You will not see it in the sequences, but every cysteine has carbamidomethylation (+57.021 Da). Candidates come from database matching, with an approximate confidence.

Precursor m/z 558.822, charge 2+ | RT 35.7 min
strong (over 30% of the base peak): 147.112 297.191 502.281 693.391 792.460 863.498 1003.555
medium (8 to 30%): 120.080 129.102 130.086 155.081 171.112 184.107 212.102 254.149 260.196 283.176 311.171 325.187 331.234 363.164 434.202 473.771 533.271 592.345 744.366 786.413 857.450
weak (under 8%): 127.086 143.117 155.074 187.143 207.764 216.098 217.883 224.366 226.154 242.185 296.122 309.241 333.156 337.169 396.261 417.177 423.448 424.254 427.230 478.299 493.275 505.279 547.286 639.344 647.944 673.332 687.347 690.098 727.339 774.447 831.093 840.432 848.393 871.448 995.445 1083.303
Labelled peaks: y1 +K 147.112; y2 +I 260.196; y3 +A 331.234; y4 +F 478.299; y5 +N 592.345; y6 +T 693.391; y7 +V 792.460; y8 +A 863.498; y9²⁺ +T(-18.01) 473.771; y10 +G 1003.555; y10²⁺ 502.281; b2 +IG 171.112; b3 +T(-18.01) 254.149; b4 +A 325.187; b5 +V 424.254; b7 +TN 639.344; b8 +F 786.413; b9 +A 857.450; y1-H2O 129.102; y1-NH3 130.086; y2-H2O 242.185; y7-H2O 774.447; y10-H2O²⁺ 493.275; a2 143.117; a3 226.154; a4 297.191; a5 396.261; internal T(-18.01)A-CO 127.086; internal T(-18.01)A 155.081; internal GT(-18.01)A 212.102; internal TN 216.098; internal GT(-18.01)AV 311.171; internal NFA 333.156; internal TNF 363.164; internal TNFA 434.202; imm(F) 120.080
Rank 1: IGT(-18.01)AVTNFAIK
Certainty: probable, 90%
Formula: C52H85N13O14 | Calculated mass: 1115.6339 Da | Matched intensity: 81% | Bonds covered: 10 of 10 | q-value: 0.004 | Species: Flavobacterium johnsoniae | Neutral mass: 1115.629 Da

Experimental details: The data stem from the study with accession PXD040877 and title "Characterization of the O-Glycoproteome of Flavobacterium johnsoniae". Species sampled: Flavobacterium johnsoniae UW101. Experimental condition: strain: UW101; extract: SDS-PAGE gel bands, trypsin digest. The digestion used trypsin. The data come from Orbitrap Fusion Lumos.